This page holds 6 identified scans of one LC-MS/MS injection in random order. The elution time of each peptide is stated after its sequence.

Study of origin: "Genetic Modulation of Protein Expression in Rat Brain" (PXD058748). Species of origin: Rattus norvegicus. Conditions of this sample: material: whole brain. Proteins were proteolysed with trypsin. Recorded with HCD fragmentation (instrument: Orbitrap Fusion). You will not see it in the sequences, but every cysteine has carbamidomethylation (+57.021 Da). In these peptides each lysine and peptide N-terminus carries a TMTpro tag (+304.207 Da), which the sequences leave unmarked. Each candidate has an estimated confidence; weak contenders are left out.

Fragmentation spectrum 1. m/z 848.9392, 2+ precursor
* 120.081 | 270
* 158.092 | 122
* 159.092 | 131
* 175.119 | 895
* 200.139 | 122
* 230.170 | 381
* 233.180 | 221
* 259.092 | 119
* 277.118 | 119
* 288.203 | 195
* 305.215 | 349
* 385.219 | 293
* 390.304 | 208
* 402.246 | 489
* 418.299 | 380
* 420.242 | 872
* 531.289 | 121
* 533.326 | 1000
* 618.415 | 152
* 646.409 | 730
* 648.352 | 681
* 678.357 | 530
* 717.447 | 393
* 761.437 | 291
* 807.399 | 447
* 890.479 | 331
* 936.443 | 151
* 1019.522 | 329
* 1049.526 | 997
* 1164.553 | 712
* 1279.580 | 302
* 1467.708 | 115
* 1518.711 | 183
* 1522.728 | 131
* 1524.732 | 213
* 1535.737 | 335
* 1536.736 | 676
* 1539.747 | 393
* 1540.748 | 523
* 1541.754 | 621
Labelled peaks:
b2 533.326
y8 1049.526
y1 175.119
y9 1164.553
b3 648.352
y5 678.357
y3 402.246
y6 807.399
b1 418.299
intact tag 305.215
b5 890.479
b6 1019.522
y10 1279.580
y3-NH3 385.219
b4 761.437
imm(F) 120.081
a1 390.304
y2 288.203
y7 936.443
y1-NH3 158.092
y4 531.289
int. EF 277.118
int. EE 259.092
Call: LDDIEEFENIR 99%
RT (min): 88.4

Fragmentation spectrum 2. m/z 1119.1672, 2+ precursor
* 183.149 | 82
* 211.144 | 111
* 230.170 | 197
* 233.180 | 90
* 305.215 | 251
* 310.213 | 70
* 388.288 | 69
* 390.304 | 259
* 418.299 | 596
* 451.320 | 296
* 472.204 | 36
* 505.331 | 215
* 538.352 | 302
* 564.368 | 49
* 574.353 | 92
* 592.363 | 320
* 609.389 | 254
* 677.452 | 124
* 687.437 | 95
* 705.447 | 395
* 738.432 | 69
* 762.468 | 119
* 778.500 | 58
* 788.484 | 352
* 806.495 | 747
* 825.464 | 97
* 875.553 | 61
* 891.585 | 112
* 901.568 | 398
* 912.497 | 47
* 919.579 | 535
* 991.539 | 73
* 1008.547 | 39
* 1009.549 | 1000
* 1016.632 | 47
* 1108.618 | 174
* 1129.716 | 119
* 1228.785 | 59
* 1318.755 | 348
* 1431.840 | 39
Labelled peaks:
y7 1009.549
b5 806.495
b1 418.299
b6 919.579
b6-H2O 901.568
b4 705.447
b5-H2O 788.484
y10 1318.755
b3 592.363
y2 538.352
y1 451.320
a1 390.304
y3 609.389
intact tag 305.215
b2 505.331
y8 1108.618
a4 677.452
b8 1129.716
a6 891.585
int. LP 211.144
y5 825.464
b4-H2O 687.437
b3-H2O 574.353
int. LP-CO 183.149
y7-H2O 991.539
int. PIV 310.213
y4 738.432
b9 1228.785
a5 778.500
a3 564.368
y6 912.497
b7 1016.632
y11 1431.840
int. PSSEA 472.204
Call: ISSLTLPIVPSSEASK 99%
RT (min): 92.4

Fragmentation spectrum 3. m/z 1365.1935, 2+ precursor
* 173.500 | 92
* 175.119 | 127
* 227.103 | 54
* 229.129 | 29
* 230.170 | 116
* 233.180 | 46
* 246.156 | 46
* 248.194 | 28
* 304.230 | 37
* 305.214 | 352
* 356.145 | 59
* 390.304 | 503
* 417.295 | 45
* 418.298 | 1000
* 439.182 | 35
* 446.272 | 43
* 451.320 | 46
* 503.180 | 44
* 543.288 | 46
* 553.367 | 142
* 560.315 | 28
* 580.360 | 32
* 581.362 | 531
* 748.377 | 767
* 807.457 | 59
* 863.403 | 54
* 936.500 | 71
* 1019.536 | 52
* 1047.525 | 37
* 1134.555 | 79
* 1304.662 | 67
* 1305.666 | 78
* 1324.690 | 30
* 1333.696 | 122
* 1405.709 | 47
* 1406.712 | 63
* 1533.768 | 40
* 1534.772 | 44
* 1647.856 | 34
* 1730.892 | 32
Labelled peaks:
b1 418.298
y7 748.377
b2 581.362
a1 390.304
intact tag 305.214
a2 553.367
y1 175.119
y11 1134.555
y13+i 1305.666
b5 936.500
y13 1304.662
y14+i 1406.712
b4 807.457
int. PEE 356.145
y8 863.403
int. PE 227.103
b6-CH4SO 1019.536
y14 1405.709
y2 246.156
y5-NH3 543.288
y15+i 1534.772
int. PEEM[+15.9949] 503.180
y4 446.272
y15 1533.768
y10 1047.525
y2-NH3 229.129
y5 560.315
Call: IYPEEM[+15.9949]IQTGISAIDGMNSIAR 99%
RT (min): 93.1

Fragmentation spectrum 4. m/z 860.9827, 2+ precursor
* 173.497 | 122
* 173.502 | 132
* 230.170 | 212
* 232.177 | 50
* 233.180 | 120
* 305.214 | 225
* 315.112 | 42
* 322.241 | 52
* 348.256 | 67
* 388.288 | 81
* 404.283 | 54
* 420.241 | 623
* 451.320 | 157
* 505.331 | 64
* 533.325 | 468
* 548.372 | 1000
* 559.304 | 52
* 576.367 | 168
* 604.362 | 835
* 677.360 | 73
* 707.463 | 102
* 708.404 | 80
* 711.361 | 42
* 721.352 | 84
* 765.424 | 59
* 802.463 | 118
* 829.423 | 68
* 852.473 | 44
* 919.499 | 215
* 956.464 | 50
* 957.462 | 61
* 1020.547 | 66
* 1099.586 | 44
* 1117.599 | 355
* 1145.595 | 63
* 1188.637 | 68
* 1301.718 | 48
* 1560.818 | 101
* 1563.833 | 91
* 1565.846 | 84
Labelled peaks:
y2 548.372
b3 604.362
b1 420.241
b2 533.325
y8 1117.599
intact tag 305.214
y6 919.499
a3 576.367
y1 451.320
b5 802.463
y3 708.404
y9 1188.637
y7 1020.547
a2 505.331
y4 765.424
y8²⁺ 559.304
y10 1301.718
precursor-NH3²⁺ 852.473
y8-H2O 1099.586
int. PGC 315.112
Call: DLAPTGPGCPK 99%
RT (min): 37.5

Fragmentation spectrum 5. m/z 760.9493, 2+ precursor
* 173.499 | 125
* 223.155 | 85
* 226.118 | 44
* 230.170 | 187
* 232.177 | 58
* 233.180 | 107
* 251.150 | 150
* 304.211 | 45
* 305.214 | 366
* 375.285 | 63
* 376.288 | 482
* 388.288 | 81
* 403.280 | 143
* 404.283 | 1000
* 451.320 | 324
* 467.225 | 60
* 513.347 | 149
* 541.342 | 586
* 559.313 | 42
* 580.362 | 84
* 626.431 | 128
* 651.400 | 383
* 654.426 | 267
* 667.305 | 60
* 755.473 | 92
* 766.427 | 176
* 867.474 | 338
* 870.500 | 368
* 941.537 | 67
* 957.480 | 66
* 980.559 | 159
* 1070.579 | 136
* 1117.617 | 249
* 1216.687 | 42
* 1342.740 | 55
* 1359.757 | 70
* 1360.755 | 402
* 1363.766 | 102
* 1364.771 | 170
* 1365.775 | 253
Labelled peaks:
b1 404.283
b2 541.342
a1 376.288
y3 651.400
b5 870.500
intact tag 305.214
y5 867.474
y1 451.320
b3 654.426
y7 1117.617
y4 766.427
y6 980.559
int. HL 251.150
a2 513.347
b7 1070.579
a3 626.431
b4 755.473
int. HL-CO 223.155
y2 580.362
b6 941.537
int. HLTD 467.225
y7²⁺ 559.313
Call: VHLTDAEK 99%
RT (min): 30.7

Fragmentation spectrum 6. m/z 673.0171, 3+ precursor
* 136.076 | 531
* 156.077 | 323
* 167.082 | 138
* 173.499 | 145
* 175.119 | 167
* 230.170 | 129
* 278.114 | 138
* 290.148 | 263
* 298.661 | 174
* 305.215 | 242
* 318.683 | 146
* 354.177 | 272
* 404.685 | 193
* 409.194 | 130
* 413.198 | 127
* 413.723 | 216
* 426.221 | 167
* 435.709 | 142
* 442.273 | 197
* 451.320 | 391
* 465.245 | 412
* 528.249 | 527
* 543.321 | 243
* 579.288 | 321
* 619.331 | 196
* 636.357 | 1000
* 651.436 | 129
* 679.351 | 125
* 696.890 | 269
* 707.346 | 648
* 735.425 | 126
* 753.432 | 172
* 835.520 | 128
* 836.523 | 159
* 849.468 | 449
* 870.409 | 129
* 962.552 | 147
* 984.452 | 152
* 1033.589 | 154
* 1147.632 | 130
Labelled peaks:
y5 636.357
b3 707.346
imm(Y) 136.076
y7 849.468
b1 465.245
b2 579.288
intact tag 305.215
y5-NH3 619.331
y3 426.221
y1 175.119
y9 1033.589
b5 984.452
y8 962.552
y5²⁺ 318.683
int. YN 278.114
y3-NH3 409.194
y10 1147.632
b4 870.409
y6 735.425
a3 679.351
Call: CNQYNALNVPLHNR 99%
RT (min): 40.9